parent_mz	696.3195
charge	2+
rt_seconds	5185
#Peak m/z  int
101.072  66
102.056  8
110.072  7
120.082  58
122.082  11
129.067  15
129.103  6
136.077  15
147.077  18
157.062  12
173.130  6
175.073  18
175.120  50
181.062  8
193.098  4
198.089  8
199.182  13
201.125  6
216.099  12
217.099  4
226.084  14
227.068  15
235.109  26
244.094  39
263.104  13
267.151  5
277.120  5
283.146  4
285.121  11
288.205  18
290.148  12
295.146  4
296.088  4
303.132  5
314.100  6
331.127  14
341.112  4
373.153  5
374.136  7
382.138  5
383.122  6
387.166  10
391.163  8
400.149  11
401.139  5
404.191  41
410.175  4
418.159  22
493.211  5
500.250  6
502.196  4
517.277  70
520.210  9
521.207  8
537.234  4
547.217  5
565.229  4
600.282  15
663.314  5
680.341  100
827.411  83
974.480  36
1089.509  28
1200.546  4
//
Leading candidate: SSQDFFYLNDR
Probability: 0.99
Mods: none; Elemental formula: C62H86N16O21; Error: +6.5 ppm; Matched intensity: 80%; Cleavages seen: 9 of 10; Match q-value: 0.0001; Precursor neutral mass: 1390.624 Da; Residues the ladder does not order: none
Explained peaks: 680.341 y(5), 827.411 y(6), 517.277 y(4), 101.072 imm Q, 120.082 imm F, 175.120 y(1), 404.191 y(3), 244.094 QD internal, 974.480 y(7), 1089.509 y(8), 235.109 DF-CO internal, 418.159 b(4), 175.073 b(2), 147.077 a(2), 136.077 imm Y, 600.282 y(9)-H2O^2, 331.127 SQD internal, 263.104 DF internal, 216.099 SQ internal, 157.062 b(2)-H2O, 290.148 y(2), 285.121 b(3)-H2O, 400.149 b(4)-H2O, 387.166 y(3)-NH3, 198.089 SQ-H2O internal, 391.163 QDF internal, 500.250 y(4)-NH3, 663.314 y(5)-NH3, 547.217 b(5)-H2O, 303.132 b(3), 267.151 FF-CO internal, 565.229 b(5), 410.175 DFF internal, 1200.546 y(9)-NH3, 295.146 FF internal, 537.234 a(5)

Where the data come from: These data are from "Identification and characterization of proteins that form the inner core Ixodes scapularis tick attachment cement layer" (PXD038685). The study's record names Ixodes scapularis and Oryctolagus cuniculus. Experimental condition: extract: urea protein extract, trypsin digest. The proteins had been digested by trypsin. Measurements were performed with Q Exactive HF as the instrument.